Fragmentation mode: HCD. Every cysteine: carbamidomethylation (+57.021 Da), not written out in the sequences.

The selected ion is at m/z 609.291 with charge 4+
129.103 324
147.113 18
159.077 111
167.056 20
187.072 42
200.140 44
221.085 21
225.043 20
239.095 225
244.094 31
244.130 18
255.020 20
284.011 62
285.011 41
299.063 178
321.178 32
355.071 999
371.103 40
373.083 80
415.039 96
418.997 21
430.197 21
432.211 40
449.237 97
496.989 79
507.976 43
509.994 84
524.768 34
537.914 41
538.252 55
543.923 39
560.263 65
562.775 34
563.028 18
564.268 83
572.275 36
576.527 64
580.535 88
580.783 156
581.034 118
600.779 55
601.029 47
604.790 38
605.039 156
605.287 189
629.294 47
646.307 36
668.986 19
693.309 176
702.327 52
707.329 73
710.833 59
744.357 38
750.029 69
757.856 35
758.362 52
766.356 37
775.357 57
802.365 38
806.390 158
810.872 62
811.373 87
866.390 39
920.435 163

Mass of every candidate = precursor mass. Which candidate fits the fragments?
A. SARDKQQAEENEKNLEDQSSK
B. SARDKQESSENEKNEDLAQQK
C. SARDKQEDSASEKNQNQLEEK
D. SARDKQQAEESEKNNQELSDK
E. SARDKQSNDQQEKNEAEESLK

Final answer: A, SARDKQQAEENEKNLEDQSSK. Ion types: b and y; matched: 18 for A, 6 for B, 5 for C, 11 for D and 7 for E.

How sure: probable, 90%
Peak annotations:
147.113 → y(1)
321.178 → y(3)
449.237 → y(4)
564.268 → y(5)
693.309 → y(6)
806.390 → y(7)
920.435 → y(8)
524.768 → y(9) 2+
646.307 → y(11) 2+
710.833 → y(12) 2+
775.357 → y(13) 2+
810.872 → y(14) 2+
668.986 → y(17) 3+
707.329 → y(18) 3+
159.077 → b(2)
572.275 → b(10) 2+
629.294 → b(11) 2+
757.856 → b(13) 2+
129.103 → y(1)-H2O
432.211 → y(4)-NH3
580.783 → y(10)-NH3 2+
702.327 → y(12)-NH3 2+
766.356 → y(13)-H2O 2+
802.365 → y(14)-NH3 2+
866.390 → y(15)-NH3 2+
604.790 → precursor-H2O 4+
605.039 → precursor-NH3 4+
605.287 → precursor-NH3 4+ isotope
758.362 → b(13) 2+ isotope
811.373 → y(14) 2+ isotope